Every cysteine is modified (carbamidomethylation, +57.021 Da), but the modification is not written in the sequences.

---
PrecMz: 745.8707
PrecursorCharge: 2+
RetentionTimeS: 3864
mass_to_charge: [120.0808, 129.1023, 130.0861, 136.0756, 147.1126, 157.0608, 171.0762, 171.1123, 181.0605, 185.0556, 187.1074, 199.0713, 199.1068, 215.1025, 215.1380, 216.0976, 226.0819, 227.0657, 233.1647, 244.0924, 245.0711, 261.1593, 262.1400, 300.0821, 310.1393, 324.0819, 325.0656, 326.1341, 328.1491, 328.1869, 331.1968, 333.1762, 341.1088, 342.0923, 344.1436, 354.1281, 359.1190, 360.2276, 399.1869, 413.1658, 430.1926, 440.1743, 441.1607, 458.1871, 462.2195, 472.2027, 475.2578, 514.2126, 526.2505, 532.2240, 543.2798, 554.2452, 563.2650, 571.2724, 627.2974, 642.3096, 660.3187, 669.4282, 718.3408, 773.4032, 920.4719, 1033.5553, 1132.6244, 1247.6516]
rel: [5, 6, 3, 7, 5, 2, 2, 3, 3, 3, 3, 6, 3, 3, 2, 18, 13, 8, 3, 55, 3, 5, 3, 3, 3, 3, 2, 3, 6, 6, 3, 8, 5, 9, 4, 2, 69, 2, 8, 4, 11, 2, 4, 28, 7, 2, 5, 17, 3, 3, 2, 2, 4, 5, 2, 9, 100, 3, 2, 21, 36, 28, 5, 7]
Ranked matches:
#1 NEDVLFIPTEADK | 0.50
#2 NEDVIFIPTEADK | 0.50
Ions assigned (top candidate): 660.3187 y6, 359.1190 b3, 244.0924 b2, 920.4719 y8, 1033.5553 y9, 458.1871 b4, 773.4032 y7, 216.0976 a2, 514.2126 PTEAD internal, 226.0819 b2-H2O, 430.1926 a4, 642.3096 y6-H2O, 342.0923 b3-NH3, 333.1762 y3, 399.1869 PTEA internal, 227.0657 b2-NH3, 1247.6516 y11, 462.2195 y4, 328.1869 DVL internal, 129.1023 y1-H2O, 328.1491 PTE internal, 261.1593 LF internal, 147.1126 y1, 1132.6244 y10, 341.1088 b3-H2O, 571.2724 b5, 475.2578 DVLF internal, 120.0808 imm(F), 441.1607 b4-NH3, 563.2650 y5, 344.1436 EDV internal, 310.1393 PTE-H2O internal, 215.1025 DV internal, 326.1341 EDV-H2O internal, 130.0861 y1-NH3, 262.1400 y2, 199.1068 PT internal, 233.1647 LF-CO internal, 187.1074 DV-CO internal, 171.1123 PT-CO internal, 718.3408 b6, 360.2276 VLF internal, 440.1743 b4-H2O, 543.2798 a5, 554.2452 b5-NH3

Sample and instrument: Origin (species): Segatella baroniae B14. Recorded for this sample: strain: B14; material: cells; medium: M2-B. Protease used: trypsin. MS2 spectra: HCD, acquired on Q Exactive HF.